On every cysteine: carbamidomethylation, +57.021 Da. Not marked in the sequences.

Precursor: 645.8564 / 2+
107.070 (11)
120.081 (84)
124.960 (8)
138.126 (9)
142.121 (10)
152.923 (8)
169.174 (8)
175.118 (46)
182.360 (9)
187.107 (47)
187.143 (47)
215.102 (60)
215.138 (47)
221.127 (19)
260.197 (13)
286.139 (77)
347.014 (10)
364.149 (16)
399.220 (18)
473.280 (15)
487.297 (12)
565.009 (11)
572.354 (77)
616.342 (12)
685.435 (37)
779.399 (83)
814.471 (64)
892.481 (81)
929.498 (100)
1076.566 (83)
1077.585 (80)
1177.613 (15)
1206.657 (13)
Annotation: y1 175.12, y4 487.30, y5 616.34, y6 779.40, y7 892.48, b2 215.10, b3 286.14, b4 399.22, a2 187.11, internal YEA 364.15
Best hit: DVALLYEALQR (0.99)
Theoretical neutral mass: 1289.6980 Da
Mass error: +0.2 ppm
Share of listed intensity explained: 37%
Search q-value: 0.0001
Precursor neutral mass: 1289.698 Da

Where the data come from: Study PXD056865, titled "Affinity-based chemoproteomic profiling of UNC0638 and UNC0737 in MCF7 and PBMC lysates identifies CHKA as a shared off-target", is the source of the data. Sample species: Homo sapiens. The peptides come from proteins digested with trypsin. The measurements were made on Q Exactive. Multiply charged fragments may be listed at their singly charged m/z, since the data were charge-deconvoluted.